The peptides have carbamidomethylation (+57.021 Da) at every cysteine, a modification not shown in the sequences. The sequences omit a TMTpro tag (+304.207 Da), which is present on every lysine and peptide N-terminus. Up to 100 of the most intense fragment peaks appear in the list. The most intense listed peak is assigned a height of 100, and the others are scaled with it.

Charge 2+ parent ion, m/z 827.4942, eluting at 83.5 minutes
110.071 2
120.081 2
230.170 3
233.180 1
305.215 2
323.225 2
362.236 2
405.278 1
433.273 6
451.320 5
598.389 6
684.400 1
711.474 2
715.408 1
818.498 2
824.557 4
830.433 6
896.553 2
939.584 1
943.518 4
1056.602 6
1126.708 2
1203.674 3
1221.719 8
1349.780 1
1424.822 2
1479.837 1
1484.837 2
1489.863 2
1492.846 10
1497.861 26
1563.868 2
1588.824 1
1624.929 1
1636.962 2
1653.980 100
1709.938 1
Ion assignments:
m/z 1653.980: parent
m/z 1221.719: y_8
m/z 830.433: b_6
m/z 1056.602: b_8
m/z 433.273: b_2
m/z 598.389: y_2
m/z 451.320: y_1
m/z 824.557: y_4
m/z 943.518: b_7
m/z 1203.674: b_9
m/z 711.474: y_3
m/z 120.081: immonium F
m/z 305.215: tag ion
m/z 362.236: b_1
m/z 818.498: parent-H2O++
m/z 939.584: y_5
m/z 405.278: a_2
m/z 715.408: b_5
Peptide matches: {"GAPNADLIFK": "secure"}
Monoisotopic mass: 1652.9747 Da | Precursor mass error: -0.5 ppm | Source protein: UPF2, regulator of nonsense mediated mRNA decay (Upf2, A0ABK0L3P4) | Species: Rattus norvegicus | Neutral mass: 1652.974 Da | Residues the ladder does not order: P3-A5

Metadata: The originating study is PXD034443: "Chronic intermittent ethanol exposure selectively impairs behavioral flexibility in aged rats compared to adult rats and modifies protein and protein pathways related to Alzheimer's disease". The sample was taken from Rattus norvegicus. Sample details: material: hippocampus; time: young adult (8 weeks old at start); tmt mix: ethanol gavage and water gavage rats; fraction: 7. Protein digestion was performed with trypsin. Spectra from Q Exactive HF.